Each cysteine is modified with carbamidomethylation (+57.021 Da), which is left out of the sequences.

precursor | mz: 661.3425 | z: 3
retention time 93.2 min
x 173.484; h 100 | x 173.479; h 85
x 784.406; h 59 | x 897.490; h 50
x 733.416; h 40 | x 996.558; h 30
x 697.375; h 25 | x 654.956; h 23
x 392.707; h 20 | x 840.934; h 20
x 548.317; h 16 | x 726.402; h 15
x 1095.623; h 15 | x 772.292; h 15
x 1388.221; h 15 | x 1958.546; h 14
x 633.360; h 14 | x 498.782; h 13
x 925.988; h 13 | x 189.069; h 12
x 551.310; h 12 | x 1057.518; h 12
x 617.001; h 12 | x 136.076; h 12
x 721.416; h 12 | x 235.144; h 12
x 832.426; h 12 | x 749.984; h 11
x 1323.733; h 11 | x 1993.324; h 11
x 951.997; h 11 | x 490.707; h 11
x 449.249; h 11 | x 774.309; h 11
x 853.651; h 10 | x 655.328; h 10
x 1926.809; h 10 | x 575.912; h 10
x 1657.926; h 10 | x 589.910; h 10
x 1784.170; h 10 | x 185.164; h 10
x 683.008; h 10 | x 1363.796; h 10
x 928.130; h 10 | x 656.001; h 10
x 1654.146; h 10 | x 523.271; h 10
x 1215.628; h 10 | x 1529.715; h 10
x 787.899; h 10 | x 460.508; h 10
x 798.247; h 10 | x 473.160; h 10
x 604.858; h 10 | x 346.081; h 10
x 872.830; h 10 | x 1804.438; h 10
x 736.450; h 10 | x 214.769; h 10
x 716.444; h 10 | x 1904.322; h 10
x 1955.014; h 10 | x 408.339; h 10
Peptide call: MGLNDQDIVVLSGGHTLGR
Match confidence: secure, 99%
Formula: C83H140N26O28S
Backbone bonds with an ion: 11 of 18
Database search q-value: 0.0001
Protein match: L-ascorbate peroxidase (apx1, O49822)
Annotated peaks: b2 (189.069), y8++ (392.707), y9++ (449.249), internal NDQD (473.160), y10++ (498.782), y11++ (548.317), y12++ (604.858), y7 (697.375), y14++ (726.402), b7 (774.309), y8 (784.406), y16-NH3++ (832.426), y16++ (840.934), y9 (897.490), y18++ (925.988), y10 (996.558), y11 (1095.623), y13 (1323.733)

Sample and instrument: Source organism: Chlamydomonas reinhardtii. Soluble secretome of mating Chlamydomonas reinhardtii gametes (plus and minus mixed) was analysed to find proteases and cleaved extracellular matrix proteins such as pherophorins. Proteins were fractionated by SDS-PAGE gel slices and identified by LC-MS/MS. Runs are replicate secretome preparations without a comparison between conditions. Sample details: material: soluble secretome of mating gametes; extract: SDS-PAGE gel slice, tryptic digest. Proteolytic enzyme: trypsin. Acquisition details: instrument Orbitrap Fusion, fragmentation HCD.